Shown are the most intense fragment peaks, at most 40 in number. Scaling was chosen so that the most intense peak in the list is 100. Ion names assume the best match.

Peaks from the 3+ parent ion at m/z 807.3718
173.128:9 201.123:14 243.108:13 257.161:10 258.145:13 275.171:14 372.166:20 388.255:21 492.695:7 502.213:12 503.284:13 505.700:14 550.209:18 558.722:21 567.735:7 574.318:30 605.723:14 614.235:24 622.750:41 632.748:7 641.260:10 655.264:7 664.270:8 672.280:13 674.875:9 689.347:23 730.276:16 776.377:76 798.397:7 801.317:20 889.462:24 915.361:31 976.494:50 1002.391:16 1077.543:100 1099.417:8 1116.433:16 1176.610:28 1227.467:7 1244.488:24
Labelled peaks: 1077.543 [y10], 776.377 [y7], 976.494 [y9], 622.750 [b11²⁺], 915.361 [b8], 574.318 [y5], 1176.610 [y11], 614.235 [b11-NH3²⁺], 1244.488 [b11], 889.462 [y8], 689.347 [y6], 558.722 [b10²⁺], 388.255 [y3], 801.317 [b7], 372.166 [b3], 550.209 [b10-NH3²⁺], 1116.433 [b10], 1002.391 [b9], 730.276 [b6], 275.171 [y2], 201.123 [internal VT], 672.280 [b12²⁺], 243.108 [internal NQ], 258.145 [y2-NH3], 503.284 [y4], 257.161 [y2-H2O], 173.128 [internal VT-CO], 1099.417 [b10-NH3], 1227.467 [b11-NH3], 492.695 [b9-H2O²⁺]
Best hit: AYHQDDANSNQVTSISDADLQK
Probability correct: 99%
PTMs: none
Chemical formula: C99H154N30O41
Calculated monoisotopic mass: 2419.0888 Da
Error: +2.0 ppm
Intensity explained: 88%
Measured neutral mass: 2419.094 Da

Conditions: Digested with trypsin. Spectrometer: Q Exactive HF.